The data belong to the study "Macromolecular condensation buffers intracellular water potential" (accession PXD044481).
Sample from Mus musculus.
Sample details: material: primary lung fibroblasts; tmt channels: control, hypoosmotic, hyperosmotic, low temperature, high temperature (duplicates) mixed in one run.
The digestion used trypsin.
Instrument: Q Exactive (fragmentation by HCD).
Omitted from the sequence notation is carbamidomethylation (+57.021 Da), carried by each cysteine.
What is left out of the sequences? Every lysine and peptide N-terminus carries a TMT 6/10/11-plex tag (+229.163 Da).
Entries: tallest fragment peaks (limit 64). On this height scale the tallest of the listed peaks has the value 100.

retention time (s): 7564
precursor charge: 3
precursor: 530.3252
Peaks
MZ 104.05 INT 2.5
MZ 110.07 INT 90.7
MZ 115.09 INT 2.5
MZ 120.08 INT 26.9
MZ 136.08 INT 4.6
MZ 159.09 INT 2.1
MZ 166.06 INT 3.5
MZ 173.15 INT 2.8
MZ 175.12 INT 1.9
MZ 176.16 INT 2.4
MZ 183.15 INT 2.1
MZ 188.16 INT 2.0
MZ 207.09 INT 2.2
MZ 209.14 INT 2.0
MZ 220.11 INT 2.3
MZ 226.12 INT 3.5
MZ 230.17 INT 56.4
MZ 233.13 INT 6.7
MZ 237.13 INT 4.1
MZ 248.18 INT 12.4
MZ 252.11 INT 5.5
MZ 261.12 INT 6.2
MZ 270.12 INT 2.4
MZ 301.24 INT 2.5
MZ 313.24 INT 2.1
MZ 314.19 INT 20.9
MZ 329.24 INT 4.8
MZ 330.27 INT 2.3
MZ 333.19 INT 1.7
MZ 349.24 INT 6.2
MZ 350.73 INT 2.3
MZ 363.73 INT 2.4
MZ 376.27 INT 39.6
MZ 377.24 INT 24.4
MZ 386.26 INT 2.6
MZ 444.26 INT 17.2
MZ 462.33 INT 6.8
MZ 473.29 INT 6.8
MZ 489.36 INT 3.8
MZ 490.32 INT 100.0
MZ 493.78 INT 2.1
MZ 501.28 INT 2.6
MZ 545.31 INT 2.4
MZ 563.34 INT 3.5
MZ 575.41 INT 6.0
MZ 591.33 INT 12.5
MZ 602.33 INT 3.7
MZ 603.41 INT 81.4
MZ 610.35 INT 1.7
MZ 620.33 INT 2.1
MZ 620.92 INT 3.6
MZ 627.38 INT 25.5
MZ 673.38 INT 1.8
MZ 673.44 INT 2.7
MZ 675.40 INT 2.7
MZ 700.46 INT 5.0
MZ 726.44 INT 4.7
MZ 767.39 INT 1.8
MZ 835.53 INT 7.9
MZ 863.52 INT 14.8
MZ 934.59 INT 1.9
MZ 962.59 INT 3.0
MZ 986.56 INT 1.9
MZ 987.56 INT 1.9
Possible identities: {"FLLPYVHNK": "very strong"}
Formula: C72[13C]8H123N15[15N]2O16; Theoretical neutral mass: 1587.9543 Da; Explained intensity: 82%; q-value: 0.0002; Protein: Protein prenyltransferase alpha subunit repeat containing 1 (Ptar1, A0A494B9V8); Location: 63-71; Protein's organism: Mus musculus; Order not shown by the fragments: H7-N8
Annotation:
- imm. H, 110.07
- imm. F, 120.08
- imm. Y, 136.08
- internal-VH-CO, 209.14
- tag ion, 230.17
- internal-PY-CO, 233.13
- internal-VH, 237.13
- internal-HN, 252.11
- internal-PY, 261.12
- y3++, 314.19
- a1, 349.24
- y4++, 363.73
- y1, 376.27
- b1, 377.24
- a2, 462.33
- y2-NH3, 473.29
- b2, 490.32
- y6++, 493.78
- a3, 575.41
- b3, 603.41
- y3-NH3, 610.35
- y3, 627.38
- b4, 700.46
- y4, 726.44
- a5, 835.53
- b5, 863.52
- a6, 934.59
- b6, 962.59
- y6, 986.56
- y6 iso1, 987.56